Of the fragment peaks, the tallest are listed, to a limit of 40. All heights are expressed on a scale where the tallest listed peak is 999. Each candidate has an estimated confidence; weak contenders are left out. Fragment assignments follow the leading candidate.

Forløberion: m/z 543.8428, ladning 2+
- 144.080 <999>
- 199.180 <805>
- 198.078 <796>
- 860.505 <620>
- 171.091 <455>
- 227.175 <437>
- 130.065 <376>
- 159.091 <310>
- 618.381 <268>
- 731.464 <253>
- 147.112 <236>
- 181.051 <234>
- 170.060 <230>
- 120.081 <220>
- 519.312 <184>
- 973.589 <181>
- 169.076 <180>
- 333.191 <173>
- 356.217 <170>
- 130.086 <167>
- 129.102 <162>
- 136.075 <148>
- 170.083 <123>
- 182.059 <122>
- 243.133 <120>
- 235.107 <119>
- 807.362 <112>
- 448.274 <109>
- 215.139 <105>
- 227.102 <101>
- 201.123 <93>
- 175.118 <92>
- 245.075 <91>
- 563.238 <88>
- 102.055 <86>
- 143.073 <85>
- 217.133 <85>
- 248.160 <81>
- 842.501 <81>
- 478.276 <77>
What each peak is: y1 +K 147.112, y2 +T 248.160, y4 +SL 448.274, y5 +A 519.312, y6 +V 618.381, y7 +I 731.464, y8 +E 860.505, y9 +L 973.589, b2 +IL 227.175, b3 +E 356.217, y1-18 129.102, y1-17 130.086, y8-18 842.501, a2 199.180, immonium E 102.055
Shortlist:
#1 ILEIVASLTK (99%)
Modifications: none; Chemical formula: C50H91N11O15; Calculated monoisotopic mass: 1085.6696 Da; Precursor mass error: +1.3 ppm; Share of listed intensity explained: 41%; Bonds covered: 8 of 9; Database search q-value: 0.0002; Precursor neutral mass: 1085.671 Da; Order taken from the database: S7-L8

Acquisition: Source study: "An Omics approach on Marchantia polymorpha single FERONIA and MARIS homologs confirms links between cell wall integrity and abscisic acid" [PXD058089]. The sample was obtained from Marchantia polymorpha. The sample: run type: fraction series; material: thallus with rhizoids; pooled conditions: Tak-1, Tak-2, Mpfer-1, Mpmri-1; extract: strong cation exchange fractionation; fraction: SCX fraction 8. For digestion, trypsin was used. Precursors were fragmented using HCD; instrument: Q Exactive Plus.